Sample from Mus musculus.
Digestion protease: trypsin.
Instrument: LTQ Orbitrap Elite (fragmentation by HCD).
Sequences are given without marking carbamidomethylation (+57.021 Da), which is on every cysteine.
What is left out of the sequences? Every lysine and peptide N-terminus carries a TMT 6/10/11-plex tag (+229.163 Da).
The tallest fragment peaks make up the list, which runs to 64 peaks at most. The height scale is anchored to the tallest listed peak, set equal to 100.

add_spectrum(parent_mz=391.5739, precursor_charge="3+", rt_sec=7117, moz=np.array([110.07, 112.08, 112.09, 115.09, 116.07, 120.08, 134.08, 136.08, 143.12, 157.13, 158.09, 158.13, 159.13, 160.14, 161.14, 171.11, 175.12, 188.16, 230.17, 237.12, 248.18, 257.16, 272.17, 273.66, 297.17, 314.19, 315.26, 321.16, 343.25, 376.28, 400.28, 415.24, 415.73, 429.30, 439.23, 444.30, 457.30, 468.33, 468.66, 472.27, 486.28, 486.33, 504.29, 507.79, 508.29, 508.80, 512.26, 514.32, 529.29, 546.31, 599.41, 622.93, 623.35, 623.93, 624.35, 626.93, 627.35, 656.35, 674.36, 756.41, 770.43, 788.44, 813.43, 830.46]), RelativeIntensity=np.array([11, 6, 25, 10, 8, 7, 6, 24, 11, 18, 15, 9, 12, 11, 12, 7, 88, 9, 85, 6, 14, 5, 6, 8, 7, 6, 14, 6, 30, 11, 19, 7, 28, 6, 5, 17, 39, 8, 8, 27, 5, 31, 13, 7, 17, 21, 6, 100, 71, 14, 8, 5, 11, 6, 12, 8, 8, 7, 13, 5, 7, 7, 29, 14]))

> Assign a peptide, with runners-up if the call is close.
LGGGLGGTRR
Conf.: 99%

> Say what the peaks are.
514.32 b4, 175.12 y1, 230.17 whole tag, 529.29 y5-NH3, 457.30 b3, 486.33 a4, 343.25 b1, 813.43 y9-NH3, 415.73 y9 2+, 112.09 imm. R-NH3, 400.28 b2, 158.09 y1-NH3, 315.26 a1, 830.46 y9, 546.31 y5, 143.12 internal GL-CO, 273.66 y5 2+, 415.24 y3-NH3, 171.11 internal GL, 429.30 a3, 314.19 y2-NH3, 756.41 y8-NH3

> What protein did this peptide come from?
U1 small nuclear ribonucleoprotein 70 kDa (Snrnp70, Q62376), residues 192 to 201.

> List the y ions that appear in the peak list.
y1, y5 and y9.

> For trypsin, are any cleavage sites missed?
1 missed: after R9.

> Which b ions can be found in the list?
b1, b2, b3 and b4.